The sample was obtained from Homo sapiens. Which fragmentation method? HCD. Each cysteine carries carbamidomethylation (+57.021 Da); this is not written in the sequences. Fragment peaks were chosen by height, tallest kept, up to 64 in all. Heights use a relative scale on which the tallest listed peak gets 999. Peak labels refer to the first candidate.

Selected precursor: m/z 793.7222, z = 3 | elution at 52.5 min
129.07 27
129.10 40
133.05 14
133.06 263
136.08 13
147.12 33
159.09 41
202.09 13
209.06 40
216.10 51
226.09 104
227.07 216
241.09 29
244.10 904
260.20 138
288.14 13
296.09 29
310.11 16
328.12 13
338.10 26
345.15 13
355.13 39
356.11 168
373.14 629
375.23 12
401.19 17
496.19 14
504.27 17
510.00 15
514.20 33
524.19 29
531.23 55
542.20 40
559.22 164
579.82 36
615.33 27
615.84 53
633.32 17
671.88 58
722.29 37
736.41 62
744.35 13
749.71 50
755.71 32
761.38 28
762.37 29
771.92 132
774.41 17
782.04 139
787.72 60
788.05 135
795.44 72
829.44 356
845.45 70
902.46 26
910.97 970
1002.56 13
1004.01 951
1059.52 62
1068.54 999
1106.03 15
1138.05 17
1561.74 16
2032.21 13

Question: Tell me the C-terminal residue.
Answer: L/I = leucine or isoleucine.

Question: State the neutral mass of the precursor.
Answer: The m/z less the proton mass (1.00728), all multiplied by 3, is 2378.145 Da.

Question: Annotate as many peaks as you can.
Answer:
579.82 → y9++
615.33 → y10++ +A
671.88 → y11++ +I
736.41 → y12++ +E
771.92 → y13++ +A
829.44 → y14++ +D
910.97 → y15++ +Y
1004.01 → y16++ +W
1068.54 → y17++ +E
244.10 → b2 +DQ
373.14 → b3 +E
559.22 → b4 +W
722.29 → b5 +Y
902.46 → y15-NH3++
1059.52 → y17-H2O++
226.09 → b2-H2O
227.07 → b2-NH3
355.13 → b3-H2O
356.11 → b3-NH3
542.20 → b4-NH3
744.35 → b12-H2O++
216.10 → a2
787.72 → precursor-H2O+++
788.05 → precursor-NH3+++
136.08 → immonium Y
159.09 → immonium W

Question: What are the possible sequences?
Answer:
#1 DQEWYDAEIARKLQ[Deamidated]EEELL, almost certain

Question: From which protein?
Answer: Coiled-coil domain-containing protein 50 (CCDC50, Q8IVM0), residues 170 to 188.